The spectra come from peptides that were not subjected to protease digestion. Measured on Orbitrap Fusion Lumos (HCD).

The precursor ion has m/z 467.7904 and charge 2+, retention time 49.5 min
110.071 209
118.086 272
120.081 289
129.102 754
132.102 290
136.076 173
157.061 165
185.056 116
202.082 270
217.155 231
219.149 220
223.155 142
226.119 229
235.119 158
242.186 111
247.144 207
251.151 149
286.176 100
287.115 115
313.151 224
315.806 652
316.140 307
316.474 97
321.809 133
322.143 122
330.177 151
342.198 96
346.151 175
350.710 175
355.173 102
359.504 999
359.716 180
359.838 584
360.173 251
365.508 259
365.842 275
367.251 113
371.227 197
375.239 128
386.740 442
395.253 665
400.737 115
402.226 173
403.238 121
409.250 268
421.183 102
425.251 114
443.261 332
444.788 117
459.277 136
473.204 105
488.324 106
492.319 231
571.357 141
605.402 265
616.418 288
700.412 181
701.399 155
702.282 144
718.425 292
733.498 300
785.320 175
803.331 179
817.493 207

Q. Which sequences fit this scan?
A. SNKIKFVV - 0.99

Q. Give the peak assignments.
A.
118.086 → y1+
120.081 → immonium F
185.056 → b2-NH3+
202.082 → b2+
217.155 → y2+
313.151 → b3-NH3+
330.177 → b3+
350.710 → b6-H2O++
359.716 → b6++
367.251 → y6++
375.239 → int KFV
400.737 → b7-NH3++
409.250 → b7++
425.251 → b4-H2O+
443.261 → b4+
459.277 → parent-NH3++
488.324 → int IKFV
492.319 → y4+
571.357 → b5+
605.402 → y5+
700.412 → b6-H2O+
701.399 → b6-NH3+
718.425 → b6+
733.498 → y6+
817.493 → b7+